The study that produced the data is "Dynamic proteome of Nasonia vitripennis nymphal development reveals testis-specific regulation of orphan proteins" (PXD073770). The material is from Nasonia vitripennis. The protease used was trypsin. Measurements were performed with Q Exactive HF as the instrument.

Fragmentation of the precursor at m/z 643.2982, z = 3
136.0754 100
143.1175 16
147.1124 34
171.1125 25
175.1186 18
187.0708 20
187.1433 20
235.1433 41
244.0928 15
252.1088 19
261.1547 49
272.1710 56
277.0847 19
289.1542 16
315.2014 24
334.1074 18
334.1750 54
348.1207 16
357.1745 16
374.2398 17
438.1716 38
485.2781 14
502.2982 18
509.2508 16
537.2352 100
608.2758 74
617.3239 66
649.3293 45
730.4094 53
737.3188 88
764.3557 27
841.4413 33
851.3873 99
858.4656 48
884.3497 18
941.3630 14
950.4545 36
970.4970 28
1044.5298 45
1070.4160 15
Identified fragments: 147.11 y1 +K; 261.15 y2 +N; 374.24 y3 +L; 502.30 y4 +Q; 617.32 y5 +D; 730.41 y6 +I; 858.47 y7 +Q; 1044.53 y9 +GE; 252.11 b2 +HN; 438.17 b4 +DA; 537.24 b5 +V; 608.28 b6 +A; 737.32 b7 +E; 884.35 b8 +M[+15.9949]; 1070.42 b10 +GE; 841.44 y7-NH3; 143.12 int(AV-CO); 171.11 int(AV); 187.07 int(DA); 244.09 int(DQ); 277.08 int(EM[+15.9949]); 334.11 int(EM[+15.9949]G); 348.12 int(AEM[+15.9949]); 357.17 int(QID)
Peptide: HNDAVAEM[+15.9949]GEQIDQLNK
Reliability: 0.99
Other possibilities: none close
Precursor mass error: -0.7 ppm; Share of listed intensity explained: 59%; Bond coverage: 13 of 16; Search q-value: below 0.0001